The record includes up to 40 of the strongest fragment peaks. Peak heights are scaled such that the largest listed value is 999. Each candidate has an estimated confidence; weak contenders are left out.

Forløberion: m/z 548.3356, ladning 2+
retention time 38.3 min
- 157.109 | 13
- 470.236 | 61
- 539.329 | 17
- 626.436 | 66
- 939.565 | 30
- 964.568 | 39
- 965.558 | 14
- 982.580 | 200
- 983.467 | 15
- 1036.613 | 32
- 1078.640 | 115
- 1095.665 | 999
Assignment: RPTDKPLRL - 90%
Modified residues: none | Mass error: +0.6 ppm | Share of listed intensity explained: 76% | Bonds covered: 3 of 8 | Measured neutral mass: 1094.657 Da | Residues the ladder does not order: P2-D4, K5-R8
Ions assigned:
m/z 1095.665: precursor
m/z 626.436: y5
m/z 470.236: b4
m/z 964.568: b8
m/z 939.565: y8
m/z 539.329: precursor-H2O++

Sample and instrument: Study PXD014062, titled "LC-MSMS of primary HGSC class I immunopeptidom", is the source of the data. This sample is of Homo sapiens origin. Recorded for this sample: material: ovarian tumor tissue; clinical group: high-grade serous ovarian carcinoma; extract: MHC class I immunoprecipitated peptides (W6/32). Enzyme: none (no digestion step). The experiment used Q Exactive HF as its mass spectrometer.